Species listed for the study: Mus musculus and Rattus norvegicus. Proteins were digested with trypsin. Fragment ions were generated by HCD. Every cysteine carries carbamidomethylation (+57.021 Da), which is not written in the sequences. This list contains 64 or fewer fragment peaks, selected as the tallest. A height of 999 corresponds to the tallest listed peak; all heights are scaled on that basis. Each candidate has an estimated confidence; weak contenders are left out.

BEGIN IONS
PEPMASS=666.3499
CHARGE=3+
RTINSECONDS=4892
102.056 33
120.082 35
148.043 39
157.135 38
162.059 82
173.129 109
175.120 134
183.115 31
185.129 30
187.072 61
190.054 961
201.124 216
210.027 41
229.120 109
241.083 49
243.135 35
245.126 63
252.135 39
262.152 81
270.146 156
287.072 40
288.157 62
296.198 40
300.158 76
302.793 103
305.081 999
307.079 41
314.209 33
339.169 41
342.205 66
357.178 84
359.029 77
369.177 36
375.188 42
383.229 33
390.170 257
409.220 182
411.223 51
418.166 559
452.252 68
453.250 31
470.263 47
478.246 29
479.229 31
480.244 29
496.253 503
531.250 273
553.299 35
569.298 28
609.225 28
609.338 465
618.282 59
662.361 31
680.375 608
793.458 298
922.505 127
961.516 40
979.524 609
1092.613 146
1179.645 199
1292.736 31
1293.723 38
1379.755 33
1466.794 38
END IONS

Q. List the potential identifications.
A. [Acetyl]-M[Oxidation]DLISSLSLGELALSFSR, probability 0.99

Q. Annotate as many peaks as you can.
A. [(175.12, "y1+"), (262.15, "y2+"), (409.22, "y3+"), (496.25, "y4+"), (609.34, "y5+"), (680.38, "y6+"), (793.46, "y7+"), (922.51, "y8+"), (979.52, "y9+"), (1092.61, "y10+"), (1179.65, "y11+"), (1292.74, "y12+"), (1379.76, "y13+"), (1466.79, "y14+"), (190.05, "b1+"), (305.08, "b2+"), (418.17, "b3+"), (531.25, "b4+"), (618.28, "b5+"), (245.13, "y2-NH3+"), (478.25, "y4-H2O+"), (479.23, "y4-NH3+"), (662.36, "y6-H2O+"), (961.52, "y9-H2O+"), (241.08, "b2-CH4SO+"), (287.07, "b2-H2O+"), (162.06, "a1+"), (390.17, "a3+"), (157.14, "int LA-CO"), (173.13, "int IS-CO"), (183.12, "int IS-H2O"), (185.13, "int LA"), (187.07, "int GE"), (201.12, "int IS"), (229.12, "int DL"), (243.14, "int EL"), (270.15, "int ISS-H2O"), (288.16, "int ISS"), (296.20, "int LIS-H2O"), (300.16, "int LGE"), (314.21, "int LIS"), (342.21, "int DLI"), (375.19, "int SSLS"), (102.06, "imm E"), (120.08, "imm F")]

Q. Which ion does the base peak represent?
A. You are looking at b2+ at m/z 305.081, which corresponds to the first 2 residues (MD), charge 1+.

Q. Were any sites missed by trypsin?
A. None present.